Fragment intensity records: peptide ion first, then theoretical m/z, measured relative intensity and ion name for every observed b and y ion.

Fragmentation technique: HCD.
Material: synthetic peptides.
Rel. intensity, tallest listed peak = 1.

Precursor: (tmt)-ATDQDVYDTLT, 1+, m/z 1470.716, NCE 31
```text
301.207, int 0.07 = b1
402.255, int 0.05 = b2
517.282, int 0.43 = b3
645.341, int 0.09 = b4
760.367, int 1.00 = b5
859.436, int 0.37 = b6
1022.499, int 0.20 = b7
1137.526, int 0.61 = b8
1238.574, int 0.19 = b9
1351.658, int 0.12 = b10
```

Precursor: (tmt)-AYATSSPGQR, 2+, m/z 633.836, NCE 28
```text
175.119, int 0.62 = y1
301.207, int 1.00 = b1
303.178, int 0.06 = y2
457.252, int 0.36 = y4
464.271, int 0.56 = b2
535.308, int 0.40 = b3
544.284, int 0.15 = y5
631.316, int 0.18 = y6
636.355, int 0.34 = b4
723.387, int 0.33 = b5
732.363, int 0.29 = y7
803.401, int 0.37 = y8
810.419, int 0.99 = b6
964.494, int 0.04 = b8
966.464, int 0.64 = y9
1092.552, int 0.25 = b9
```

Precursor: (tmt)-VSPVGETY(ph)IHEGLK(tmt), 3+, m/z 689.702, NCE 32
```text
329.239, int 0.23 = b1
376.276, int 0.58 = y1
406.745, int 0.80 = y5++
416.271, int 0.19 = b2
463.287, int 0.11 = y6++
489.360, int 0.20 = y2
546.381, int 1.00 = y3
584.802, int 0.13 = y7++
612.392, int 0.21 = b4
635.326, int 0.17 = y8++
669.413, int 0.06 = b5
675.424, int 0.91 = y4
696.842, int 0.46 = b10++
728.358, int 0.09 = y10++
761.363, int 0.38 = b11++
789.874, int 0.14 = b12++
798.456, int 0.21 = b6
812.483, int 0.54 = y5
826.418, int 0.11 = y12++
846.416, int 0.06 = b13++
869.934, int 0.13 = y13++
899.504, int 0.15 = b7
925.567, int 0.08 = y6
1142.533, int 0.16 = b8
1255.617, int 0.23 = b9
```

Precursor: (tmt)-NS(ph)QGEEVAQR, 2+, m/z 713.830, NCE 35
```text
175.119, int 1.00 = y1
303.178, int 0.17 = y2
344.213, int 0.76 = b1
374.215, int 0.40 = y3
473.283, int 0.63 = y4
511.211, int 0.21 = b2
602.326, int 0.51 = y5
731.368, int 0.10 = y6
788.390, int 0.41 = y7
825.334, int 0.19 = b5
916.448, int 0.58 = y8
954.377, int 0.32 = b6
1053.445, int 0.17 = b7
1083.447, int 0.06 = y9
1124.482, int 0.12 = b8
1252.541, int 0.11 = b9
```

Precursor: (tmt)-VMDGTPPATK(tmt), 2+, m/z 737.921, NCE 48
```text
329.239, int 1.00 = b1
371.737, int 0.02 = y5++
376.276, int 0.51 = y1
460.279, int 0.31 = b2
477.323, int 0.45 = y2
548.361, int 0.21 = y3
575.306, int 0.89 = b3
632.328, int 0.42 = b4
645.413, int 0.63 = y4
733.375, int 0.16 = b5
742.466, int 0.51 = y5
900.535, int 0.02 = y7
```

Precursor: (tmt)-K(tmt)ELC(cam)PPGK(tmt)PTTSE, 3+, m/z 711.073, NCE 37
```text
148.060, int 0.05 = y1
235.092, int 0.09 = y2
294.218, int 0.10 = b1++
336.140, int 0.06 = y3
358.739, int 1.00 = b2++
415.281, int 0.60 = b3++
437.188, int 0.02 = y4
495.296, int 0.93 = b4++
523.290, int 0.15 = y8++
534.241, int 0.18 = y5
543.823, int 0.12 = b5++
571.816, int 0.31 = y9++
587.428, int 0.13 = b1
620.860, int 0.05 = b7++
716.471, int 0.21 = b2
799.489, int 0.07 = b8++
829.555, int 0.12 = b3
891.498, int 0.04 = y6
948.520, int 0.10 = y7
989.585, int 0.20 = b4
1045.573, int 0.27 = y8
1086.638, int 0.01 = b5
1142.625, int 0.27 = y9
1240.712, int 0.02 = b7
1302.656, int 0.03 = y10
```

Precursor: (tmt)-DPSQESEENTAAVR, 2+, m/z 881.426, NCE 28
```text
175.119, int 0.13 = y1
345.197, int 1.00 = b1
529.282, int 0.03 = b3
631.352, int 0.10 = y6
657.341, int 0.05 = b4
760.395, int 0.07 = y7
786.383, int 0.12 = b5
873.415, int 0.22 = b6
889.437, int 0.04 = y8
976.469, int 0.14 = y9
1002.458, int 0.08 = b7
1105.512, int 0.06 = y10
1131.500, int 0.08 = b8
1233.571, int 0.03 = y11
1417.628, int 0.72 = b11
1488.665, int 0.05 = b12
1587.734, int 0.06 = b13
```

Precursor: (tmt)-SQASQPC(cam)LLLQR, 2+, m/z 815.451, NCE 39
```text
175.119, int 0.83 = y1
303.178, int 0.14 = y2
317.202, int 0.53 = b1
416.262, int 0.11 = y3
445.261, int 0.33 = b2
516.298, int 0.29 = b3
529.346, int 0.09 = y4
603.330, int 0.46 = b4
731.389, int 1.00 = b5
899.513, int 0.50 = y7
988.472, int 0.19 = b7
1027.572, int 0.12 = y8
1101.556, int 0.10 = b8
1114.604, int 0.16 = y9
1185.641, int 0.17 = y10
1313.699, int 0.10 = y11
```

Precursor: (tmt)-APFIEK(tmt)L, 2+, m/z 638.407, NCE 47
```text
132.102, int 0.04 = y1
301.207, int 1.00 = b1
398.260, int 0.13 = b2
489.360, int 0.38 = y2
545.328, int 0.34 = b3
618.402, int 0.42 = y3
658.413, int 0.13 = b4
731.486, int 0.22 = y4
787.455, int 0.08 = b5
878.555, int 0.09 = y5
975.608, int 0.20 = y6
```

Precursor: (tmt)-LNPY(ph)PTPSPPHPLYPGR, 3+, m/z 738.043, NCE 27
```text
175.119, int 0.06 = y1
329.193, int 0.14 = y3
343.254, int 0.06 = b1
420.230, int 0.10 = y7++
457.297, int 0.27 = b2
468.756, int 0.02 = y8++
492.257, int 0.03 = y4
517.283, int 1.00 = y9++
560.799, int 0.02 = y10++
609.325, int 0.42 = y11++
702.393, int 0.30 = y6
708.375, int 0.08 = y13++
755.868, int 0.17 = b11++
797.380, int 0.15 = b4
860.937, int 0.03 = b13++
878.416, int 0.12 = y15++
936.505, int 0.09 = y8
942.468, int 0.08 = b14++
995.480, int 0.15 = b6
1033.558, int 0.10 = y9
1179.565, int 0.10 = b8
1217.643, int 0.03 = y11
1415.743, int 0.03 = y13
```

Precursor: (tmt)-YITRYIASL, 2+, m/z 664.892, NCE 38
```text
132.102, int 0.22 = y1
219.134, int 0.57 = y2
290.171, int 0.08 = y3
382.237, int 0.78 = b4++
393.234, int 0.53 = b1
463.768, int 0.32 = b5++
506.318, int 1.00 = b2
520.311, int 0.36 = b6++
555.829, int 0.45 = b7++
566.318, int 0.03 = y5
599.345, int 0.55 = b8++
607.365, int 0.23 = b3
722.420, int 0.11 = y6
763.466, int 0.04 = b4
823.467, int 0.25 = y7
926.530, int 0.04 = b5
936.551, int 0.36 = y8
1039.614, int 0.05 = b6
1110.651, int 0.06 = b7
```

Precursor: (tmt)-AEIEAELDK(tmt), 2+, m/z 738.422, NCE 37
```text
301.207, int 0.34 = b1
376.276, int 1.00 = y1
430.250, int 0.91 = b2
491.303, int 0.23 = y2
543.334, int 0.31 = b3
604.387, int 0.27 = y3
672.377, int 0.57 = b4
733.429, int 0.15 = y4
743.414, int 0.32 = b5
804.466, int 0.26 = y5
872.456, int 0.52 = b6
933.509, int 0.20 = y6
985.540, int 0.15 = b7
1046.593, int 0.15 = y7
1100.567, int 0.38 = b8
1175.636, int 0.10 = y8
```